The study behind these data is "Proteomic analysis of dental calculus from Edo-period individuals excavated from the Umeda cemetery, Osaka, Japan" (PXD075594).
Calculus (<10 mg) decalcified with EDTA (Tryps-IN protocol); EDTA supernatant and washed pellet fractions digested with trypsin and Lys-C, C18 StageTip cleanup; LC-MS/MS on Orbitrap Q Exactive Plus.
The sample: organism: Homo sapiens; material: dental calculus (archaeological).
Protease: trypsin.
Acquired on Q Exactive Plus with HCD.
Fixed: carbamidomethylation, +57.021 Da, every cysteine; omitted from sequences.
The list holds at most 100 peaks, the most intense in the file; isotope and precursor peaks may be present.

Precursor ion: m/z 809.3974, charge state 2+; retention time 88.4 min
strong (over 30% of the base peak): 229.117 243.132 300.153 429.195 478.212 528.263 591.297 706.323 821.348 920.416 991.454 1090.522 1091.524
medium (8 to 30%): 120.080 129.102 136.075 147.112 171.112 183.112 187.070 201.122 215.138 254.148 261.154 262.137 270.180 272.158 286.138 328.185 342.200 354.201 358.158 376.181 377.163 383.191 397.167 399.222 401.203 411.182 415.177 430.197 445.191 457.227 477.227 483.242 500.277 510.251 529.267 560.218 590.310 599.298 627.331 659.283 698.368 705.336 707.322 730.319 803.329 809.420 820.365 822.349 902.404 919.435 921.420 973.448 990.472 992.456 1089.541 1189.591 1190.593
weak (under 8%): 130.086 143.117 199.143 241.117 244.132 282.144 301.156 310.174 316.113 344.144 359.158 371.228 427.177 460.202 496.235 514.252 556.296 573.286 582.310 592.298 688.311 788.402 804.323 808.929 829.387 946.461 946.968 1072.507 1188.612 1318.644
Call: ADLEVVAVN[+0.9840]DLTDN[+0.9840]K
Certainty: 50%
Alternative assignments: ADIEVVAVN[+0.9840]DLTDN[+0.9840]K - 50%
Neutral mass: 1616.780 Da
Peaks accounted for for the leading candidate: 147.112 y1, 262.137 y2, 377.163 y3, 478.212 y4, 591.297 y5, 706.323 y6, 821.348 y7, 411.182 y7++, 920.416 y8, 991.454 y9, 496.235 y9++, 1090.522 y10, 1189.591 y11, 1318.644 y12, 187.070 b2, 300.153 b3, 429.195 b4, 528.263 b5, 627.331 b6, 698.368 b7, 129.102 y1-H2O, 130.086 y1-NH3, 460.202 y4-H2O, 573.286 y5-H2O, 688.311 y6-H2O, 803.329 y7-H2O, 804.323 y7-NH3, 902.404 y8-H2O, 973.448 y9-H2O, 1072.507 y10-H2O, 282.144 b3-H2O, 510.251 b5-H2O, 272.158 a3, 401.203 a4, 143.117 internal-VA-CO, 171.112 internal-VA, 199.143 internal-VV, 201.122 internal-DL-CO, 215.138 internal-LT, 229.117 internal-DL, 243.132 internal-LE, 270.180 internal-VVA, 286.138 internal-AVN[+0.9840], 310.174 internal-EVV-H2O, 328.185 internal-EVV, 342.200 internal-LEV, 344.144 internal-N[+0.9840]DL, 358.158 internal-DLE, 399.222 internal-EVVA, 445.191 internal-N[+0.9840]DLT, 457.227 internal-DLEV, 301.156 b3 M+1, 430.197 b4 M+1, 529.267 b5 M+1, 592.298 y5 M+1, 707.322 y6 M+1, 822.349 y7 M+1, 921.420 y8 M+1, 992.456 y9 M+1, 1091.524 y10 M+1, 1190.593 y11 M+1